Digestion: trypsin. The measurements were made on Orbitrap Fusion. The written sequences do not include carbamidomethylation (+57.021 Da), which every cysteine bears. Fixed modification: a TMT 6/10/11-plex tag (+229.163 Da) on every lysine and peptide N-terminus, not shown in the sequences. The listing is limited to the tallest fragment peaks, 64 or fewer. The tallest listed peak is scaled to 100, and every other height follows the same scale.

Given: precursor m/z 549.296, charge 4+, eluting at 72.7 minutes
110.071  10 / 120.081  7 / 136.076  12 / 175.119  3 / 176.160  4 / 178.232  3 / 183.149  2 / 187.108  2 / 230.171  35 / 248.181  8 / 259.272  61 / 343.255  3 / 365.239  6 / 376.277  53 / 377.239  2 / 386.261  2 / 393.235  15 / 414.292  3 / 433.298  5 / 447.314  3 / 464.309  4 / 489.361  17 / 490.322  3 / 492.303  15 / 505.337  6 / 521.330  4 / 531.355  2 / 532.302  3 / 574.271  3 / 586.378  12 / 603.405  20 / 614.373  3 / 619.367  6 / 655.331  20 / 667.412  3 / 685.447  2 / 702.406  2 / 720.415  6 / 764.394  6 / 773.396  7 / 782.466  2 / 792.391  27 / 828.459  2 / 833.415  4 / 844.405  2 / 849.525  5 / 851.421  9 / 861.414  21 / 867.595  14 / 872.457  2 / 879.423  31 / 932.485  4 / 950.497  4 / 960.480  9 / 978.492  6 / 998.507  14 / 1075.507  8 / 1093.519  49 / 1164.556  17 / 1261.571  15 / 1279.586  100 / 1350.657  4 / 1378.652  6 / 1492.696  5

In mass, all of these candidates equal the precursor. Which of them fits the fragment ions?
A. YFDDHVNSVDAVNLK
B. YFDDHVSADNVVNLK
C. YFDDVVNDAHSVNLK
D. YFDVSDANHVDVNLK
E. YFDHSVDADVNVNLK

(E)

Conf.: high, 99%
Peaks accounted for: 376.28 is y1; 489.36 is y2; 603.41 is y3; 393.24 is b1; 655.33 is b3; 792.39 is b4; 879.42 is b5; 978.49 is b6; 1093.52 is b7; 1164.56 is b8; 1279.59 is b9; 1378.65 is b10; 1492.70 is b11; 586.38 is y3-NH3; 685.45 is y4-NH3; 861.41 is b5-H2O; 960.48 is b6-H2O; 1075.51 is b7-H2O; 1261.57 is b9-H2O; 844.41 is b13-H2O 2+; 365.24 is a1; 764.39 is a4; 950.50 is a6; 1350.66 is a10; 187.11 is int. SV; 110.07 is imm(H); 120.08 is imm(F); 136.08 is imm(Y); 230.17 is cleaved tag